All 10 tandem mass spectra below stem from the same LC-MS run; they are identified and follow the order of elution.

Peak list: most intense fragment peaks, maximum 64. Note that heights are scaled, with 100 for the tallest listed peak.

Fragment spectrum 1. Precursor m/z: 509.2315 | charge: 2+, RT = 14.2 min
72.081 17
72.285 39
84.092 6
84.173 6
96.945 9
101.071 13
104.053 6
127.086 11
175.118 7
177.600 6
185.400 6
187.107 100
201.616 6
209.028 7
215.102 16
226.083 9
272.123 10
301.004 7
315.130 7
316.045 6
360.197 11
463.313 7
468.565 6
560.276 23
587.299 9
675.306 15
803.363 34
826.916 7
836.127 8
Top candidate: DVGADAEQGR
Est. probability: 0.99
PTMs: none
Molecular formula: C39H64N14O18
Bond coverage: 6 of 9
Fragment annotation:
* 187.107 = a2
* 803.363 = y8
* 560.276 = y5
* 72.081 = V immonium
* 215.102 = b2
* 675.306 = y6
* 101.071 = Q immonium
* 360.197 = y3
* 272.123 = b3
* 175.118 = y1
* 315.130 = internal EQG

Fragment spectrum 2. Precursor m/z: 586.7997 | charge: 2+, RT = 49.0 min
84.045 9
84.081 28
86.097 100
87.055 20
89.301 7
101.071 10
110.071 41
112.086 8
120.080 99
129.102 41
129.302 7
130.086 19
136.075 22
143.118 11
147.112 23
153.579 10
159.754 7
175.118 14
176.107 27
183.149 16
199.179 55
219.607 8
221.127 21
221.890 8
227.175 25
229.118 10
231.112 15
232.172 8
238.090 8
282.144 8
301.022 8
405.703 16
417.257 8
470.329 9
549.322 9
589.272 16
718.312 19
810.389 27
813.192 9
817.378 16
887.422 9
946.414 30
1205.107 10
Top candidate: LLEVEMRPEG
Est. probability: 0.90
PTMs: none
Molecular formula: C50H85N13O17S
Bond coverage: 4 of 9
Fragment annotation:
* 86.097 = L/I immonium
* 199.179 = a2
* 946.414 = y8
* 227.175 = b2
* 718.312 = y6
* 817.378 = y7
* 589.272 = y5
* 112.086 = R-NH3 immonium

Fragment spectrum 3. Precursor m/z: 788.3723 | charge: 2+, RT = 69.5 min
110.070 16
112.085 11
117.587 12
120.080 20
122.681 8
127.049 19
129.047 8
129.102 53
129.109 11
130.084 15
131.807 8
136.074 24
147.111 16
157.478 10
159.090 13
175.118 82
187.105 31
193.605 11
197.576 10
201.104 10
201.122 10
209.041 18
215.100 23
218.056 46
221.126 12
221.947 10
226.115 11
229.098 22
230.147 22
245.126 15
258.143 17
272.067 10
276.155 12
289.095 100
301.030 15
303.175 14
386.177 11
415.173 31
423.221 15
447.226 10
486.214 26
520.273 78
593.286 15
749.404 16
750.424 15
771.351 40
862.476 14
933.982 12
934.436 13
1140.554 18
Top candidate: C[Carbamidomethyl]GAFDYITKPFEK
Est. probability: 0.99
PTMs: carbamidomethylation on C1
Molecular formula: C73H106N16O21S
Bond coverage: 7 of 12
Fragment annotation:
* 289.095 = b3
* 520.273 = y4
* 129.102 = y1-H2O
* 218.056 = b2
* 136.074 = Y immonium
* 120.080 = F immonium
* 258.143 = y2-H2O
* 147.111 = y1
* 749.404 = y6
* 130.084 = y1-NH3
* 423.221 = y3
* 276.155 = y2

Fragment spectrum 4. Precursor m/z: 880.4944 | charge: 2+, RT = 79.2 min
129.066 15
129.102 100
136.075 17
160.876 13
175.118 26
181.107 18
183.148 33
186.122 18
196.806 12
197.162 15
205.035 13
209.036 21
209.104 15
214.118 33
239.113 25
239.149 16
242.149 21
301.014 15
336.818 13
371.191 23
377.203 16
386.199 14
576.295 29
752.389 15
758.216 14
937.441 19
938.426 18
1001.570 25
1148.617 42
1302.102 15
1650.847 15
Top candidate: KQELIFAILQAQTEK
Est. probability: 0.90
PTMs: none
Molecular formula: C80H134N20O24
Bond coverage: 5 of 14
Fragment annotation:
* 129.102 = y1-H2O
* 1148.617 = y10
* 576.295 = y5
* 1001.570 = y9
* 371.191 = internal QEL
* 239.149 = b2-H2O
* 377.203 = y3
* 386.199 = b3

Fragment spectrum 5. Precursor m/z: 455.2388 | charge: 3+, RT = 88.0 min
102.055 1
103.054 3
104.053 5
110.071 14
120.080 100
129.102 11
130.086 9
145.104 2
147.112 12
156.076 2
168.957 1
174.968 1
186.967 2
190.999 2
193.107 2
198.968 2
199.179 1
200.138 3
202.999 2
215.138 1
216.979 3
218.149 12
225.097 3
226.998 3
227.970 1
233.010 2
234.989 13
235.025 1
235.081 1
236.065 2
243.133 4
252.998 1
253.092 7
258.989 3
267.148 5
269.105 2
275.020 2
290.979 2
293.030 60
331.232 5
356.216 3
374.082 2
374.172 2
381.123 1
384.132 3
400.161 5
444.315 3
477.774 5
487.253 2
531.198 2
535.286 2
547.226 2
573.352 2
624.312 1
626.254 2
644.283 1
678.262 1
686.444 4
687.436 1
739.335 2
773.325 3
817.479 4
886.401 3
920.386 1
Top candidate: FFDHMLELLAK
Est. probability: 0.99
PTMs: none
Molecular formula: C65H98N14O16S
Bond coverage: 9 of 10
Fragment annotation:
* 120.080 = F immonium
* 110.071 = H immonium
* 218.149 = y2
* 147.112 = y1
* 129.102 = y1-H2O
* 130.086 = y1-NH3
* 253.092 = internal DH
* 400.161 = internal FDH
* 331.232 = y3
* 104.053 = M immonium
* 267.148 = a2
* 477.774 = y8^2+
* 817.479 = y7
* 243.133 = internal LE
* 686.444 = y6
* 384.132 = internal DHM
* 200.138 = y2-H2O
* 444.315 = y4
* 225.097 = internal DH-CO
* 356.216 = internal LEL
* 547.226 = b4
* 269.105 = internal HM
* 531.198 = internal FDHM
* 374.172 = internal MLE
* 573.352 = y5
* 535.286 = y9^2+
* 487.253 = internal MLEL
* 920.386 = b7
* 678.262 = b5
* 215.138 = internal LE-CO
* 102.055 = E immonium

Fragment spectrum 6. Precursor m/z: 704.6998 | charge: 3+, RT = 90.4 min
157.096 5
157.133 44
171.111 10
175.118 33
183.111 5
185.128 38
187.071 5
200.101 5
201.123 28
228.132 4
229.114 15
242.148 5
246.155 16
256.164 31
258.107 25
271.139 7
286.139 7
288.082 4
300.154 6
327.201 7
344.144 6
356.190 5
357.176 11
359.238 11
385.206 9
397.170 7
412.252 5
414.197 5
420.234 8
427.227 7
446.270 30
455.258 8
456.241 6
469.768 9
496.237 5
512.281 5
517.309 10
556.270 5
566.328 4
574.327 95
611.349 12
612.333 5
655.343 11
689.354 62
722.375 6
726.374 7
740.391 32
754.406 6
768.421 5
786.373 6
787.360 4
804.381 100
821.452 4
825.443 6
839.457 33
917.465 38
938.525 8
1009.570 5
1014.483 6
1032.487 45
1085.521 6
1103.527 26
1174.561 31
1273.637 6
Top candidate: ALAAQGVEVVAADLDDGASLAR
Est. probability: 0.99
PTMs: none
Molecular formula: C89H150N26O33
Bond coverage: 20 of 21
Fragment annotation:
* 804.381 = y8
* 574.327 = y6
* 689.354 = y7
* 1032.487 = y10
* 157.133 = a2
* 185.128 = b2
* 917.465 = y9
* 175.118 = y1
* 839.457 = b9
* 740.391 = b8
* 256.164 = b3
* 1174.561 = y12
* 446.270 = y4
* 201.123 = internal SL
* 1103.527 = y11
* 258.107 = internal AAD
* 246.155 = y2
* 611.349 = b7
* 359.238 = y3
* 357.176 = internal VAAD
* 517.309 = y5
* 171.111 = internal VA
* 385.206 = internal GVEV
* 938.525 = b10
* 455.258 = b5
* 327.201 = b4
* 271.139 = internal AAQ
* 286.139 = internal GVE
* 786.373 = y8-H2O
* 722.375 = b8-H2O
* 300.154 = internal ADL
* 1014.483 = y10-H2O
* 1273.637 = y13
* 344.144 = internal DLD
* 1085.521 = y11-H2O
* 187.071 = internal AD
* 200.101 = internal AQ
* 1009.570 = b11
* 183.111 = internal SL-H2O
* 157.096 = internal GV
* 356.190 = internal AQGV
* 242.148 = internal VAA
* 414.197 = internal QGVE
* 512.281 = b6
* 821.452 = b9-H2O
* 288.082 = internal DDG
* 787.360 = y8-NH3

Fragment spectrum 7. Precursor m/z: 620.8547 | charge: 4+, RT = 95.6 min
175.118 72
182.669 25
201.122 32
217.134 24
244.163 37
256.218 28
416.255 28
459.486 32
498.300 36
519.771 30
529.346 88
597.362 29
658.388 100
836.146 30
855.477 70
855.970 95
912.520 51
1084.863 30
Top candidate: RIDLVISDVRLPGMSGIELLQR
Est. probability: 0.90
PTMs: none
Molecular formula: C108H190N32O32S
Bond coverage: 8 of 21
Fragment annotation:
* 658.388 = y5
* 529.346 = y4
* 175.118 = y1
* 855.477 = b16^2+
* 912.520 = b8
* 498.300 = b4
* 201.122 = internal IS
* 597.362 = b5
* 416.255 = y3

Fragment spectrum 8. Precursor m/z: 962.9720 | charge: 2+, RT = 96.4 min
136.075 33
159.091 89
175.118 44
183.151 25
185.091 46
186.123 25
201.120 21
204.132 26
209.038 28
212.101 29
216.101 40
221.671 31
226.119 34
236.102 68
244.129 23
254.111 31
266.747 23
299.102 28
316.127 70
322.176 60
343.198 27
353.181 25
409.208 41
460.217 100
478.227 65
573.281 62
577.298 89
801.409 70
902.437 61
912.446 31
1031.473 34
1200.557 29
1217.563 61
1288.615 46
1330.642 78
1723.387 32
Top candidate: [Gln->pyro-Glu]-QLPSSVLWEETVHTMGK
Est. probability: 0.99
PTMs: cyclisation to pyroglutamate on the N-terminus
Molecular formula: C86H133N21O27S
Bond coverage: 8 of 16
Fragment annotation:
* 577.298 = b6-H2O
* 159.091 = W immonium
* 1330.642 = y11
* 316.127 = internal WE
* 478.227 = b5-H2O
* 573.281 = y5
* 1217.563 = y10
* 902.437 = y8
* 322.176 = b3
* 185.091 = internal PS
* 409.208 = b4
* 1031.473 = y9
* 204.132 = y2
* 186.123 = y2-H2O

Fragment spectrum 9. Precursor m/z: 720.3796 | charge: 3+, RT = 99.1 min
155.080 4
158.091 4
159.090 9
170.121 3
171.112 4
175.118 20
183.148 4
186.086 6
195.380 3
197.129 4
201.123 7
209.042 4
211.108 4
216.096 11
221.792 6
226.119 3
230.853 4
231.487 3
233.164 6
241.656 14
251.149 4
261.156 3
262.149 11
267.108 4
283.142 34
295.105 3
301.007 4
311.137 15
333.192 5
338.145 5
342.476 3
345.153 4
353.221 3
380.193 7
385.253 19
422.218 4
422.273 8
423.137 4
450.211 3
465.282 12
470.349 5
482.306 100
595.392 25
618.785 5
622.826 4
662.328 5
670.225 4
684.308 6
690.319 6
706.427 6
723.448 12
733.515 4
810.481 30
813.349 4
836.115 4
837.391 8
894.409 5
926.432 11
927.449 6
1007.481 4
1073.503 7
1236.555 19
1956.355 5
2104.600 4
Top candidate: YFLEHFGLNDLSQLPPLR
Est. probability: 0.99
PTMs: none
Molecular formula: C102H151N25O27
Bond coverage: 12 of 17
Fragment annotation:
* 482.306 = y4
* 283.142 = a2
* 810.481 = y7
* 595.392 = y5
* 175.118 = y1
* 1236.555 = b10
* 385.253 = y3
* 311.137 = b2
* 241.656 = y4^2+
* 723.448 = y6
* 465.282 = y4-NH3
* 216.096 = internal SQ
* 837.391 = b6
* 380.193 = internal LEH
* 201.123 = internal LS
* 690.319 = b5
* 706.427 = y6-NH3
* 233.164 = internal FL-CO
* 927.449 = b16-H2O^2+
* 662.328 = a5
* 618.785 = b10^2+
* 894.409 = b7
* 1007.481 = b8
* 267.108 = internal EH
* 171.112 = internal GL
* 158.091 = y1-NH3
* 261.156 = internal FL

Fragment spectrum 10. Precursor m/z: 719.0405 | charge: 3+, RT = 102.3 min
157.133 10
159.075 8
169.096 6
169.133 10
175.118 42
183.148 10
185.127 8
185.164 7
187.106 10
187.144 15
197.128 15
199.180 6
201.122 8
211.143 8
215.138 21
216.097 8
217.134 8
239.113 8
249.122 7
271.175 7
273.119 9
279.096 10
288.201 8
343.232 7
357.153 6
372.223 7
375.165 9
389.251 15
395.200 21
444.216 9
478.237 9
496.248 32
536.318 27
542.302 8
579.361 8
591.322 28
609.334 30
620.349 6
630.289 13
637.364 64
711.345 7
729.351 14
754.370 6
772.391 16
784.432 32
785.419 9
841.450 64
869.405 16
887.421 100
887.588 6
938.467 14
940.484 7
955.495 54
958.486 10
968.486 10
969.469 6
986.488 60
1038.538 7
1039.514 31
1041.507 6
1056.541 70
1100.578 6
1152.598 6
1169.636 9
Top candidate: SAVHTLYDVITNGFTFTLR
Est. probability: 0.99
PTMs: none
Molecular formula: C99H151N25O29
Bond coverage: 16 of 18
Fragment annotation:
* 887.421 = b8
* 1056.541 = y9
* 637.364 = y5
* 841.450 = y7
* 986.488 = b9
* 955.495 = y8
* 175.118 = y1
* 784.432 = y6
* 496.248 = b5
* 1039.514 = y9-NH3
* 609.334 = b6
* 591.322 = b6-H2O
* 536.318 = y4
* 215.138 = internal TL
* 395.200 = b4
* 869.405 = b8-H2O
* 772.391 = b7
* 187.144 = internal TL-CO
* 197.128 = internal TL-H2O
* 389.251 = y3
* 938.467 = y8-NH3
* 968.486 = b9-H2O
* 279.096 = internal YD
* 1169.636 = y10
* 273.119 = internal TNG
* 444.216 = b8^2+
* 478.237 = b5-H2O
* 216.097 = internal TN
* 159.075 = b2
* 288.201 = y2
* 239.113 = internal HT
* 249.122 = internal FT
* 940.484 = y16-H2O^2+
* 271.175 = y2-NH3
* 1038.538 = y9-H2O
* 372.223 = y3-NH3
* 1152.598 = y10-NH3

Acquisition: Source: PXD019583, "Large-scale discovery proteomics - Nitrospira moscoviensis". The biological source of the sample is Nitrospira moscoviensis. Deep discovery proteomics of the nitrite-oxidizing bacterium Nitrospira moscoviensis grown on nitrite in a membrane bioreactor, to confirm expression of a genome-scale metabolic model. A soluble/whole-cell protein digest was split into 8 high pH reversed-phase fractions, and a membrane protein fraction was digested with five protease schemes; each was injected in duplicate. Conditions of this sample: run type: fraction series; strain: M-1; genome: NZ_CP011801.1; material: cells; medium: NOB mineral salts medium with nitrite; setting: membrane bioreactor, steady state; extract: soluble protein fraction, high pH reversed-phase fractionated; fraction: high pH fraction 8. The digesting enzyme was trypsin. Note that the instrument was Q Exactive.